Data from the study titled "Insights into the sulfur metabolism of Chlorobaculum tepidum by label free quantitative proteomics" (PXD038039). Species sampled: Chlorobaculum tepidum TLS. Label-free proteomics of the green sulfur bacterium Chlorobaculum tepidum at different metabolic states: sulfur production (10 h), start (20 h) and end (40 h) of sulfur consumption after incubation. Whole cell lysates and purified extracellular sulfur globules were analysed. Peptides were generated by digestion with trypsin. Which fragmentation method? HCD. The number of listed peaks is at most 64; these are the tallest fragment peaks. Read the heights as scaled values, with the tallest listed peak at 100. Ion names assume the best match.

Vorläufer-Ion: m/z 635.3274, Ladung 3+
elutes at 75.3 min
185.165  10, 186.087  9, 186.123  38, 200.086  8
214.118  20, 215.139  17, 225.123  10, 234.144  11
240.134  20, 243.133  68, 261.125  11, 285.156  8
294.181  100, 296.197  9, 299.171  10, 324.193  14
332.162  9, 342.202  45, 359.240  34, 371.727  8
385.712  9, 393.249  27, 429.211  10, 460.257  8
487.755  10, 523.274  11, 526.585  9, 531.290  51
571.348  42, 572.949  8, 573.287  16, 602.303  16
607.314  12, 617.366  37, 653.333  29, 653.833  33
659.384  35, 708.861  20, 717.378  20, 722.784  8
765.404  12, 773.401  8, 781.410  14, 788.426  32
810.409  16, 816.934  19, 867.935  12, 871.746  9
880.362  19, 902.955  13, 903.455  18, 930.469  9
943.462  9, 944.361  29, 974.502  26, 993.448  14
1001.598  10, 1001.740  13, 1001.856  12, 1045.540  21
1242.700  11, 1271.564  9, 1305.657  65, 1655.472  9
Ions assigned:
- 285.16: b3
- 332.16: PYA internal
- 359.24: y3
- 385.71: y7-H2O^2
- 429.21: NGEK internal
- 460.26: KPYA internal
- 487.76: y8^2
- 523.27: y9^2
- 531.29: y5
- 602.30: y16^3
- 653.33: y11^2
- 653.83: y11^2 iso1
- 659.38: y6
- 708.86: y12-NH3^2
- 717.38: y12^2
- 788.43: y7
- 810.41: y14^2
- 902.96: y16^2
- 903.46: y16^2 iso1
- 930.47: b9
- 974.50: y8
- 1045.54: y9
- 1305.66: y11
Putative peptide: VANGEKPYAWEKGDIAR
Confidence in the match: high
PTMs: none
Elemental formula: C85H130N24O26
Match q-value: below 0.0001
Taxon: Chlorobaculum tepidum